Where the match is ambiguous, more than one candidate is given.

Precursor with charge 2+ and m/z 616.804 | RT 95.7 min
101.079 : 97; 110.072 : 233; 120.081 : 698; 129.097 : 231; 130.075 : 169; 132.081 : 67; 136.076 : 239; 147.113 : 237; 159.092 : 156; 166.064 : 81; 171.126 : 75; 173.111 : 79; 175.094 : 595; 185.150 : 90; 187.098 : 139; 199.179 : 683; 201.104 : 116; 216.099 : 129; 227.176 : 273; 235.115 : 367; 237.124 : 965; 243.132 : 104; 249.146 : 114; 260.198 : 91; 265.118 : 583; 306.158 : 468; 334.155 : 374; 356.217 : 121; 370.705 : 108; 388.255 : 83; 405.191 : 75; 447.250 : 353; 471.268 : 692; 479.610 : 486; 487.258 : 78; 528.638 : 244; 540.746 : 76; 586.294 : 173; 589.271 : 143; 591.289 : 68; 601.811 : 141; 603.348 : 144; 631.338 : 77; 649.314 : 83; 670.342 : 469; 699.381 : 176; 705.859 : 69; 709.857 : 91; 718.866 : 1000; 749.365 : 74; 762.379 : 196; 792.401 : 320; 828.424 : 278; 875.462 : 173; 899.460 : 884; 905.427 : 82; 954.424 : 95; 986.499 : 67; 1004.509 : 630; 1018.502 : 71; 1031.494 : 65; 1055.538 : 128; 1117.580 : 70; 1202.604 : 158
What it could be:
* FWAELDPAQR (firm, 99%)
Molecular formula: C57H81N15O16
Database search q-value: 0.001
Protein match: UDP-N-acetylglucosamine pyrophosphorylase 1 like 1 (UAP1L1, A0A8V1AFW1)
Protein positions: 22-31
Species: Gallus gallus
Fragment ions: {"y4": 471.268, "y5": 586.294, "y6": 699.381, "y7": 828.424, "y8": 899.460, "b2": 334.155, "b3": 405.191, "a2": 306.158, "imm. F": 120.081, "imm. W": 159.092}

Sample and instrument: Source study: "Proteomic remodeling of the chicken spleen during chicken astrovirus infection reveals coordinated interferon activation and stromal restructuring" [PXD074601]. The sample was taken from Gallus gallus. The study asks how chicken astrovirus infection, linked to white chick syndrome, changes the spleen proteome. Twenty-one-day-old specific-pathogen-free White Leghorn chickens were orally infected with the virus or given PBS, and spleens taken 4 days later were compared by label-free quantitative proteomics and integrated with earlier RNA-seq data. Sample conditions: strain: specific-pathogen-free White Leghorn; material: spleen; time: 4 days post-infection. The protease used was trypsin. Spectra from Q Exactive.